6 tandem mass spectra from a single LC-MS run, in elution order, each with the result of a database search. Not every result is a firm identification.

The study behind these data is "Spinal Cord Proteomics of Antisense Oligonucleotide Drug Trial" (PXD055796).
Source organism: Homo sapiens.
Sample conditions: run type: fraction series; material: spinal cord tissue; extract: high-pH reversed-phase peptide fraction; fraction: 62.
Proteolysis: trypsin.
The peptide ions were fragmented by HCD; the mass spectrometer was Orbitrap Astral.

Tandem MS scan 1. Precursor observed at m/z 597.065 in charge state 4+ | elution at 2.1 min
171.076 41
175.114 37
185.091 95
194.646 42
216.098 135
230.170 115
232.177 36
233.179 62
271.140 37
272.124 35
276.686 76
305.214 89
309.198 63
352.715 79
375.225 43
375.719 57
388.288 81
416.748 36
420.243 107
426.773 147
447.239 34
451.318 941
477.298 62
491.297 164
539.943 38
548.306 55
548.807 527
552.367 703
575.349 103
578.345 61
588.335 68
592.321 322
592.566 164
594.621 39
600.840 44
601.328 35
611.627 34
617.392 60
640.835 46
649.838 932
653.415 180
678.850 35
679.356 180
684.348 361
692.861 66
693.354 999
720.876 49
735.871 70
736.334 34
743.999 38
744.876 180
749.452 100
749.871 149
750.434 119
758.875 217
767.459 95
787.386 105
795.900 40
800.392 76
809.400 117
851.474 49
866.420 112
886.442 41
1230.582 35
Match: [+304.2071]-DK[+304.2071]EDSDSMTNTTK[+304.2071] isolated at M+1, 99%
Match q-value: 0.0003 | Protein match: Protein AHNAK2 (AHNAK2, Q8IVF2) | Location: 635-647 | Protein's organism: Homo sapiens | Order not fixed by the main ion series: none
Peaks accounted for:
171.076 41 unknown
175.114 37 unknown
185.091 95 unknown
194.646 42 unknown
216.098 135 internal-TN
230.170 115 unknown
232.177 36 unknown
233.179 62 unknown
271.140 37 unknown
272.124 35 unknown
276.686 76 y(2)^2
305.214 89 cleaved tag
309.198 63 unknown
352.715 79 unknown
375.225 43 y(4)-18^2
375.719 57 y(4)-17^2
388.288 81 unknown
416.748 36 unknown
420.243 107 b(1)
426.773 147 b(2)^2
447.239 34 unknown
451.318 941 y(1)
477.298 62 unknown
491.297 164 b(3)^2
539.943 38 unknown
548.306 55 unknown
548.807 527 b(4)^2
552.367 703 y(2)
575.349 103 unknown
578.345 61 unknown
588.335 68 unknown
592.321 322 b(5)^2
592.566 164 precursor-17^4
594.621 39 unknown
600.840 44 unknown
601.328 35 unknown
611.627 34 unknown
617.392 60 unknown
640.835 46 b(6)-18^2
649.838 932 b(6)^2
653.415 180 y(3)
678.850 35 unknown
679.356 180 unknown
684.348 361 b(7)-18^2
692.861 66 unknown
693.354 999 b(7)^2
720.876 49 unknown
735.871 70 unknown
736.334 34 unknown
743.999 38 unknown
744.876 180 unknown
749.452 100 y(4)-18
749.871 149 b(8)-18^2
750.434 119 y(4)-17
758.875 217 b(8)^2
767.459 95 y(4)
787.386 105 unknown
795.900 40 unknown
800.392 76 b(9)-18^2
809.400 117 b(9)^2
851.474 49 y(5)-17
866.420 112 b(10)^2
886.442 41 unknown
1230.582 35 unknown

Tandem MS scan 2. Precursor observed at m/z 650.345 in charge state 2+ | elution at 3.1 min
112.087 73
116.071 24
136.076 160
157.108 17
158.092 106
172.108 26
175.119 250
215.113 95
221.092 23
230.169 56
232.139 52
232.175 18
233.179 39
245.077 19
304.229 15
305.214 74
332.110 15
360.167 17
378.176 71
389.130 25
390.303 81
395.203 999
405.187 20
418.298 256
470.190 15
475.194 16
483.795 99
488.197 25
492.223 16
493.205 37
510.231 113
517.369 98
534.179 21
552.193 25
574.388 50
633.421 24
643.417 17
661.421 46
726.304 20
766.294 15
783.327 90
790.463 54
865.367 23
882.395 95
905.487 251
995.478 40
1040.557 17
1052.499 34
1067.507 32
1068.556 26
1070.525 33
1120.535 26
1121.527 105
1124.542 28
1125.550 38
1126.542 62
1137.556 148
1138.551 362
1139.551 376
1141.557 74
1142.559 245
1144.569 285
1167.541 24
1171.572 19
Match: [+304.2071]-LVGSEDYGR, 99%
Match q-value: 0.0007 | Protein match: Spectrin alpha chain, non-erythrocytic 1 (SPTAN1, Q13813) | Location: 1786-1794 | Protein's organism: Homo sapiens | Order not fixed by the main ion series: none
Peaks accounted for:
112.087 73 Imm-R-17
116.071 24 unknown
136.076 160 Imm-Y
157.108 17 y(1)-18
158.092 106 y(1)-17
172.108 26 unknown
175.119 250 y(1)
215.113 95 y(2)-17
221.092 23 internal-YG
230.169 56 unknown
232.139 52 y(2)
232.175 18 unknown
233.179 39 unknown
245.077 19 internal-ED
304.229 15 unknown
305.214 74 cleaved tag
332.110 15 internal-SED
360.167 17 unknown
378.176 71 y(3)-17
389.130 25 internal-GSED
390.303 81 a(1)
395.203 999 y(3)
405.187 20 unknown
418.298 256 b(1)
470.190 15 unknown
475.194 16 unknown
483.795 99 unknown
488.197 25 unknown
492.223 16 y(4)-18
493.205 37 y(4)-17
510.231 113 y(4)
517.369 98 b(2)
534.179 21 unknown
552.193 25 unknown
574.388 50 b(3)
633.421 24 a(4)
643.417 17 unknown
661.421 46 b(4)
726.304 20 y(6)
766.294 15 y(7)-17
783.327 90 y(7)
790.463 54 b(5)
865.367 23 y(8)-17
882.395 95 y(8)
905.487 251 b(6)
995.478 40 unknown
1040.557 17 a(7)
1052.499 34 unknown
1067.507 32 unknown
1068.556 26 b(7)
1070.525 33 unknown
1120.535 26 unknown
1121.527 105 unknown
1124.542 28 unknown
1125.550 38 unknown
1126.542 62 unknown
1137.556 148 unknown
1138.551 362 unknown
1139.551 376 unknown
1141.557 74 unknown
1142.559 245 unknown
1144.569 285 unknown
1167.541 24 unknown
1171.572 19 unknown

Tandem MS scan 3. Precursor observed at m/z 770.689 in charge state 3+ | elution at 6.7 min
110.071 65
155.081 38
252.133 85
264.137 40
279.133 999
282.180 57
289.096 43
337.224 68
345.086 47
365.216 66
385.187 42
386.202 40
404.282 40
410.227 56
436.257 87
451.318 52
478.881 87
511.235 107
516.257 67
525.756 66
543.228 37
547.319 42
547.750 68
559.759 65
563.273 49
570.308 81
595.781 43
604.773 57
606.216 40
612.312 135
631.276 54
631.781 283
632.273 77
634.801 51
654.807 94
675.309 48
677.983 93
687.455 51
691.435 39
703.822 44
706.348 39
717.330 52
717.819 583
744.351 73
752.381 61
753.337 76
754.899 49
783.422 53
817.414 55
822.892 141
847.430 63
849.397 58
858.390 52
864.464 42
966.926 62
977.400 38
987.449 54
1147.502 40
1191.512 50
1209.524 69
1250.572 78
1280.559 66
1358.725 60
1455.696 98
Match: [+304.2071]-NQYHDC[+57.0215]SAPGPLAC[+57.0215]GVPY, 85%
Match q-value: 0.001 | Protein match: Tetraspanin-15 (TSPAN15, O95858) | Location: 166-183 | Protein's organism: Homo sapiens | Order not fixed by the main ion series: Y3-H4, D5-S7, P9-G10, P11-L12, A13-G15, P17-Y18
Peaks accounted for:
110.071 65 Imm-H
155.081 38 internal-PG
252.133 85 internal-PGP
264.137 40 unknown
279.133 999 y(2)
282.180 57 internal-PLA
289.096 43 internal-AC[+57.0215]G
337.224 68 unknown
345.086 47 unknown
365.216 66 internal-PGPL
385.187 42 unknown
386.202 40 unknown
404.282 40 unknown
410.227 56 unknown
436.257 87 unknown
451.318 52 unknown
478.881 87 unknown
511.235 107 unknown
516.257 67 unknown
525.756 66 unknown
543.228 37 unknown
547.319 42 b(2)
547.750 68 unknown
559.759 65 unknown
563.273 49 unknown
570.308 81 unknown
595.781 43 unknown
604.773 57 unknown
606.216 40 unknown
612.312 135 unknown
631.276 54 y(17)^3
631.781 283 b(8)-18^2
632.273 77 b(8)-17^2
634.801 51 unknown
654.807 94 unknown
675.309 48 unknown
677.983 93 unknown
687.455 51 unknown
691.435 39 unknown
703.822 44 unknown
706.348 39 unknown
717.330 52 unknown
717.819 583 b(10)^2
744.351 73 unknown
752.381 61 unknown
753.337 76 unknown
754.899 49 unknown
783.422 53 unknown
817.414 55 unknown
822.892 141 b(12)^2
847.430 63 b(4)
849.397 58 b(13)-18^2
858.390 52 unknown
864.464 42 unknown
966.926 62 b(15)^2
977.400 38 unknown
987.449 54 unknown
1147.502 40 unknown
1191.512 50 b(7)-18
1209.524 69 b(7)
1250.572 78 unknown
1280.559 66 b(8)
1358.725 60 unknown
1455.696 98 unknown

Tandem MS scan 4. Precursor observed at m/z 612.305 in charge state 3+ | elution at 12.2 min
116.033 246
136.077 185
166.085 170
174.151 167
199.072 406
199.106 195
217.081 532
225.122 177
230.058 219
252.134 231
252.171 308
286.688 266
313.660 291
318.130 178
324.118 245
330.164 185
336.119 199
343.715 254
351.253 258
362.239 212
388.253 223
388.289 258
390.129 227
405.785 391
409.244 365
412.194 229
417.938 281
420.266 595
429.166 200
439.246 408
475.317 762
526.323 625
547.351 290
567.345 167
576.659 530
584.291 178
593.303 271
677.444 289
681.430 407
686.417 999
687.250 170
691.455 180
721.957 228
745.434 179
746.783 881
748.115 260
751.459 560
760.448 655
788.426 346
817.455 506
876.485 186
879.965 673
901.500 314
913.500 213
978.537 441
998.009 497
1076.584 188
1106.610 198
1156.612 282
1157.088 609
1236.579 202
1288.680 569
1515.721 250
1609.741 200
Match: [+304.2071]-GIPNMLLSEEETES[-18.0106], 20% or [+304.2071]-GIPNMLLSEEETE[-18.0106]S, 15% or [+304.2071]-GIPNMLLSEEET[-18.0106]ES, 5%
Peaks accounted for for the first candidate:
116.033 246 unknown
136.077 185 unknown
166.085 170 unknown
174.151 167 unknown
199.072 406 y(2)-18
199.106 195 unknown
217.081 532 y(2)
225.122 177 unknown
230.058 219 unknown
252.134 231 unknown
252.171 308 unknown
286.688 266 unknown
313.660 291 unknown
318.130 178 y(3)
324.118 245 unknown
330.164 185 unknown
336.119 199 unknown
343.715 254 unknown
351.253 258 unknown
362.239 212 b(1)
388.253 223 unknown
388.289 258 unknown
390.129 227 unknown
405.785 391 unknown
409.244 365 unknown
412.194 229 unknown
417.938 281 unknown
420.266 595 unknown
429.166 200 y(4)-18
439.246 408 unknown
475.317 762 b(2)
526.323 625 unknown
547.351 290 unknown
567.345 167 unknown
576.659 530 unknown
584.291 178 unknown
593.303 271 unknown
677.444 289 unknown
681.430 407 unknown
686.417 999 b(4)
687.250 170 y(6)-18
691.455 180 unknown
721.957 228 unknown
745.434 179 unknown
746.783 881 unknown
748.115 260 unknown
751.459 560 unknown
760.448 655 unknown
788.426 346 unknown
817.455 506 b(5)
876.485 186 unknown
879.965 673 unknown
901.500 314 unknown
913.500 213 b(6)-17
978.537 441 unknown
998.009 497 unknown
1076.584 188 unknown
1106.610 198 unknown
1156.612 282 unknown
1157.088 609 unknown
1236.579 202 unknown
1288.680 569 unknown
1515.721 250 unknown
1609.741 200 unknown

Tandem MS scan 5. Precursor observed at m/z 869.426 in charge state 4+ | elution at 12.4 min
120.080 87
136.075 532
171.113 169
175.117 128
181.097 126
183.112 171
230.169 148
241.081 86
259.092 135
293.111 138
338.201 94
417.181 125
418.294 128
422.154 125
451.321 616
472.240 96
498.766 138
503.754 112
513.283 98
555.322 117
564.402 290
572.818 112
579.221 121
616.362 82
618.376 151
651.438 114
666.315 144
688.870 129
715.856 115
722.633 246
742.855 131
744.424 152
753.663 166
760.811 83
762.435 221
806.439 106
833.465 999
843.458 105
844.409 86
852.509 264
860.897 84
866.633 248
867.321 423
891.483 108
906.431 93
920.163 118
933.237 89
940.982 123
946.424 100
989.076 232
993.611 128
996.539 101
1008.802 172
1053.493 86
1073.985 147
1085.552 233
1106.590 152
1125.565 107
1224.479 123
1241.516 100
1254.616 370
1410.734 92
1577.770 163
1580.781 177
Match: [+304.2071]-LAEGSAYEEVPTSMMYSENDISNSIK[+304.2071] isolated at M+1, 90%
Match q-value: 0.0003 | Protein match: 1-phosphatidylinositol 4,5-bisphosphate phosphodiesterase gamma-1 (PLCG1, P19174) | Location: 466-491 | Protein's organism: Homo sapiens | Order not fixed by the main ion series: A2-E3, G4-S5, V10-Y16, S17-I21, S22-N23
Peaks accounted for:
120.080 87 unknown
136.075 532 Imm-Y
171.113 169 unknown
175.117 128 unknown
181.097 126 unknown
183.112 171 unknown
230.169 148 unknown
241.081 86 unknown
259.092 135 unknown
293.111 138 unknown
338.201 94 unknown
417.181 125 internal-PTSM
418.294 128 b(1)
422.154 125 internal-YEE
451.321 616 y(1)
472.240 96 unknown
498.766 138 unknown
503.754 112 unknown
513.283 98 unknown
555.322 117 unknown
564.402 290 y(2)
572.818 112 unknown
579.221 121 unknown
616.362 82 unknown
618.376 151 b(3)
651.438 114 y(3)
666.315 144 unknown
688.870 129 unknown
715.856 115 unknown
722.633 246 unknown
742.855 131 unknown
744.424 152 b(5)-18
753.663 166 unknown
760.811 83 unknown
762.435 221 b(5)
806.439 106 unknown
833.465 999 b(6)
843.458 105 unknown
844.409 86 y(12)-17^2
852.509 264 y(5)
860.897 84 unknown
866.633 248 unknown
867.321 423 unknown
891.483 108 unknown
906.431 93 unknown
920.163 118 unknown
933.237 89 unknown
940.982 123 unknown
946.424 100 unknown
989.076 232 unknown
993.611 128 unknown
996.539 101 b(7)
1008.802 172 unknown
1053.493 86 unknown
1073.985 147 unknown
1085.552 233 unknown
1106.590 152 unknown
1125.565 107 b(8)
1224.479 123 unknown
1241.516 100 unknown
1254.616 370 b(9)
1410.734 92 y(10)
1577.770 163 unknown
1580.781 177 unknown

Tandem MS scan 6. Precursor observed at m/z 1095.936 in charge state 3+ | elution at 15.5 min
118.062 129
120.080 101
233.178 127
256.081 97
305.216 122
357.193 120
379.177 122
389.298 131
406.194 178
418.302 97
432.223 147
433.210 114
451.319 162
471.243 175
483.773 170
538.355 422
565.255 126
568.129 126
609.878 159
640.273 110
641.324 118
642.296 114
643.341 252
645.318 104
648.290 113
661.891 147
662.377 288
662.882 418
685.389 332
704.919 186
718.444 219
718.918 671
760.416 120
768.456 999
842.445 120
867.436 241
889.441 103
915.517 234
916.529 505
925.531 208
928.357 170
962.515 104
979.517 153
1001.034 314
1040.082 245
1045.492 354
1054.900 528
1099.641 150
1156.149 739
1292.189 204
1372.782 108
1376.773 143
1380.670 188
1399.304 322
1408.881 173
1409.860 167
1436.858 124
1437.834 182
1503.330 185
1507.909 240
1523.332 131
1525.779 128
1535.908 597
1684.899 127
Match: [+304.2071]-FNRPFLMIIVPTDTQNIFFM[+15.9949]SK[+304.2071] isolated at M+2, 85%
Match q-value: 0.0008 | Protein match: Alpha-1-antichymotrypsin (SERPINA3, P01011) | Location: 395-416 | Protein's organism: Homo sapiens | Order not fixed by the main ion series: F1-F5, L6-I8, P11-I17
Peaks accounted for:
118.062 129 unknown
120.080 101 Imm-F
233.178 127 unknown
256.081 97 unknown
305.216 122 cleaved tag
357.193 120 unknown
379.177 122 unknown
389.298 131 unknown
406.194 178 unknown
418.302 97 unknown
432.223 147 unknown
433.210 114 unknown
451.319 162 y(1)
471.243 175 unknown
483.773 170 b(5)^2
538.355 422 y(2)
565.255 126 unknown
568.129 126 unknown
609.878 159 unknown
640.273 110 unknown
641.324 118 unknown
642.296 114 unknown
643.341 252 unknown
645.318 104 unknown
648.290 113 unknown
661.891 147 unknown
662.377 288 b(8)^2
662.882 418 b(8)^2 M+1
685.389 332 y(3)
704.919 186 unknown
718.444 219 unknown
718.918 671 b(9)^2
760.416 120 unknown
768.456 999 b(10)^2
842.445 120 unknown
867.436 241 unknown
889.441 103 unknown
915.517 234 y(5)-64
916.529 505 y(5)-64 M+1
925.531 208 unknown
928.357 170 unknown
962.515 104 y(5)-17
979.517 153 y(5)
1001.034 314 unknown
1040.082 245 unknown
1045.492 354 unknown
1054.900 528 unknown
1099.641 150 unknown
1156.149 739 unknown
1292.189 204 unknown
1372.782 108 unknown
1376.773 143 unknown
1380.670 188 unknown
1399.304 322 unknown
1408.881 173 unknown
1409.860 167 unknown
1436.858 124 b(9)
1437.834 182 unknown
1503.330 185 unknown
1507.909 240 a(10)
1523.332 131 unknown
1525.779 128 unknown
1535.908 597 b(10)
1684.899 127 unknown